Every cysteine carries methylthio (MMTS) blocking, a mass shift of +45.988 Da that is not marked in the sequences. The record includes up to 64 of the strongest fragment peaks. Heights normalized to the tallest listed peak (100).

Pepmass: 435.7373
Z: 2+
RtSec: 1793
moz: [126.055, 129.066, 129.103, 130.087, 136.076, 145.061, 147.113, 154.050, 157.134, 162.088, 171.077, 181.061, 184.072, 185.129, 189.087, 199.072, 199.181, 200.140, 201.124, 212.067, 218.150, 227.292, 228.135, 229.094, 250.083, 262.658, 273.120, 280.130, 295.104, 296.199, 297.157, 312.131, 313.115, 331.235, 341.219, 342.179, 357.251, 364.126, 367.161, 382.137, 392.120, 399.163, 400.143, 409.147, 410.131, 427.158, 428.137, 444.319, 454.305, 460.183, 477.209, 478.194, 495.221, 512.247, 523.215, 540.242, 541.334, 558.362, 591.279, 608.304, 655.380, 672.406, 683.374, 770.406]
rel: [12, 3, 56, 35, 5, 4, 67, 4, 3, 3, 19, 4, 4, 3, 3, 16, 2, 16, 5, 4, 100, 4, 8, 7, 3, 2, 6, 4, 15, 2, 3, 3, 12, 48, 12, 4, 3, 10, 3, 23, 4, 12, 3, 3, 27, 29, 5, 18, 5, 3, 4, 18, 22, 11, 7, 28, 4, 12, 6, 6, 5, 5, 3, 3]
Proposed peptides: {"[Glu->pyro-Glu]-ESNNIIAK": "fair, 75%"}
Assigned peaks: 129.103 -> y1-H2O+; 130.087 -> y1-NH3+; 147.113 -> y1+; 157.134 -> int(IA-CO); 171.077 -> a2+; 181.061 -> b2-H2O+; 185.129 -> int(IA); 199.072 -> b2+; 200.140 -> y2-H2O+; 201.124 -> y2-NH3+; 218.150 -> y2+; 228.135 -> int(NI); 229.094 -> int(NN); 295.104 -> b3-H2O+; 313.115 -> b3+; 331.235 -> y3+; 341.219 -> int(NII); 342.179 -> int(NNI); 399.163 -> a4+; 409.147 -> b4-H2O+; 410.131 -> b4-NH3+; 427.158 -> b4+; 444.319 -> y4+; 512.247 -> a5+; 523.215 -> b5-NH3+; 540.242 -> b5+; 541.334 -> y5-NH3+; 558.362 -> y5+; 655.380 -> y6-NH3+; 672.406 -> y6+

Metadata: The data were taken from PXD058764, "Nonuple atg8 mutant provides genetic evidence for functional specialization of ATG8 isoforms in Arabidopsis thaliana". This sample is of Arabidopsis thaliana origin. Proteolysis was carried out with trypsin. The peptide ions were fragmented by HCD; the mass spectrometer was Orbitrap Exploris 480.